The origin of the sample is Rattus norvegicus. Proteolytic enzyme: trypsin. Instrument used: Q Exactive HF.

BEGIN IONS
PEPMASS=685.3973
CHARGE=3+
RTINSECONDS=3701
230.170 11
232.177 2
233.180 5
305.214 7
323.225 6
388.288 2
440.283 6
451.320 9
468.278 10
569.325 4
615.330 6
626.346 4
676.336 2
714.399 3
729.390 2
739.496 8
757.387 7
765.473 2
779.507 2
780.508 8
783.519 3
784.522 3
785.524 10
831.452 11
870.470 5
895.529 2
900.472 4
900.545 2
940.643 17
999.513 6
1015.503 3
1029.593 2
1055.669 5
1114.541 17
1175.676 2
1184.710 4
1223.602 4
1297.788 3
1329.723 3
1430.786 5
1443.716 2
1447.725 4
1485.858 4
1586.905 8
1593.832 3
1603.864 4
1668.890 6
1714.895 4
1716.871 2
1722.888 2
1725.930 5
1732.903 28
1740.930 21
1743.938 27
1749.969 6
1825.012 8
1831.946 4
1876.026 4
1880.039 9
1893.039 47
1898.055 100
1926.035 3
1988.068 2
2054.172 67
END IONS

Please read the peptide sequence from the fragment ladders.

The precursor appears at m/z 685.3973 with charge 3+; its neutral mass is 2053.170 Da.

The y series is read from the C-terminus and starts from water plus a proton (19.018):
y1 451.320: +432.302 = K(+304.21)
y3 940.643: +489.323 = a gap that could be G + K(+304.21)
y4 1055.669: +115.026 = D
y5 1184.710: +129.041 = E
y6 1297.788: +113.078 = L/I
y8 1485.858: +188.070 = a gap that could be G + M, or S + T
y9 1586.905: +101.047 = T
Spacing between the final y ion and MH+: 467.27 = Y with the terminal +304.21

b series, read from the N-terminus, beginning at a proton (1.007):
b1 468.278: +467.271 = Y with the terminal +304.21
b2 569.325: +101.047 = T
b3 626.346: +57.021 = G
b4 757.387: +131.041 = M
b5 870.470: +113.083 = L/I
b6 999.513: +129.043 = E
b7 1114.541: +115.028 = D
b9 1603.864: +489.323 = a gap that could be G + K(+304.21)
Difference between MH+ less water and the last b ion: 432.30 = K(+304.21)

Together the steps give [TMTpro]-YTGMLED(489.323 Da)K[TMTpro], with each open stretch written as its mass. Each L may be isoleucine.

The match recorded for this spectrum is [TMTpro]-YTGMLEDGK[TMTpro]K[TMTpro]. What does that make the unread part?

489.323: GK[TMTpro], 489.324 by calculation
Total: 2053.170 Da calculated, 2053.170 Da from the precursor.

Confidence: confident
Identified fragments: 2054.172 [parent], 1114.541 [b7], 940.643 [y3], 468.278 [b1], 451.320 [y1], 1586.905 [y9], 305.214 [cleaved tag], 757.387 [b4], 440.283 [a1], 999.513 [b6], 1055.669 [y4], 870.470 [b5], 1184.710 [y5], 1485.858 [y8], 569.325 [b2], 626.346 [b3], 1603.864 [b9], 1297.788 [y6], 729.390 [a4]